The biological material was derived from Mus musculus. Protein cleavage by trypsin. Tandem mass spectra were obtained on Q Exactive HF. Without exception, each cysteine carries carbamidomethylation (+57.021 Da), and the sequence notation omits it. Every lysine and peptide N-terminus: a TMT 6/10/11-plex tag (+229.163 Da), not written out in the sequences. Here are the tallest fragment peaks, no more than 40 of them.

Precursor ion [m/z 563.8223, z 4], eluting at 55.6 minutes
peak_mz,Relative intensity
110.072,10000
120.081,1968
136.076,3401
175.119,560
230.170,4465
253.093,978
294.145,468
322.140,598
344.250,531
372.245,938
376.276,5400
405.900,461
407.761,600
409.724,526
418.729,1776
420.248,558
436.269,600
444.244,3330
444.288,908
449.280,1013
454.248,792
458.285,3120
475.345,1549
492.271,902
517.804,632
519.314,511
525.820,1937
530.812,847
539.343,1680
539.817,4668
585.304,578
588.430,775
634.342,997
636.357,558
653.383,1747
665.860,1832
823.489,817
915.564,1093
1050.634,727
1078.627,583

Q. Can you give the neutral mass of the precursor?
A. That works out to 2251.260 Da: (m/z − 1.00728) × 4.

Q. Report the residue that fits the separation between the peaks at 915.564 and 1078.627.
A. Measured gap 163.063 versus residue mass 163.063: a match to tyrosine (Y).

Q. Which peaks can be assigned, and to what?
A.
| m/z | ion |
|---|---|
| 376.276 | y1 |
| 539.343 | y2 |
| 653.383 | y3 |
| 823.489 | y5 |
| 407.761 | b5(2+) |
| 915.564 | b6 |
| 458.285 | b6(2+) |
| 1078.627 | b7 |
| 539.817 | b7(2+) |
| 405.900 | b8(3+) |
| 665.860 | b9(2+) |
| 444.244 | b9(3+) |
| 636.357 | y3-NH3 |
| 449.280 | b6-H2O(2+) |
| 530.812 | b7-H2O(2+) |
| 1050.634 | a7 |
| 253.093 | internal-HD |
| 110.072 | immonium H |
| 120.081 | immonium F |
| 136.076 | immonium Y |
| 230.170 | intact tag |

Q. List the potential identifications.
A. RPAIFTYHDVGLNYK
Estimated confidence: firm, 99%

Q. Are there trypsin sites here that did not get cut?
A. There are none.

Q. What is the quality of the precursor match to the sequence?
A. Referenced to the computed m/z of 563.8203, the error is +3.6 ppm.